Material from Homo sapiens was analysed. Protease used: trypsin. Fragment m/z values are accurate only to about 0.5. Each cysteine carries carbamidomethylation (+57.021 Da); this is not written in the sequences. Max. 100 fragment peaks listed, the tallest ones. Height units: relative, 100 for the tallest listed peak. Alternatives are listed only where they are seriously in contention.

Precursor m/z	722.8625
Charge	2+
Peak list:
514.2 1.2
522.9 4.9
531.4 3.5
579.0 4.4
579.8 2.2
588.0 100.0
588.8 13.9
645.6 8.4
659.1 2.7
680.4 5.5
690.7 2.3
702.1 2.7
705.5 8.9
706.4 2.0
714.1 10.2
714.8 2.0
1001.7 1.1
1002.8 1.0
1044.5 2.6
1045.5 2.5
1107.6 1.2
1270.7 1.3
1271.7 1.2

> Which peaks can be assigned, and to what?
y6 at 680.4; y9²⁺ at 531.4; y10²⁺ at 588.0; y11²⁺ at 645.6; b10 at 1107.6; b11 at 1270.7; y9-NH3 at 1044.5; y10-H2O²⁺ at 579.0; parent-H2O²⁺ at 714.1

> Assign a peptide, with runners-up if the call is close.
[Delta:H(2)C(2)]-EDLPQRPSSAYR 0.85

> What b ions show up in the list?
b10 and b11.

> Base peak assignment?
The identity of the m/z 588.0 peak is y10²⁺: the last 10 residues (LPQRPSSAYR), charge 2+.

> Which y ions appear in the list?
y6, y9, y10 and y11.

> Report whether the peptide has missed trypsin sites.
Zero.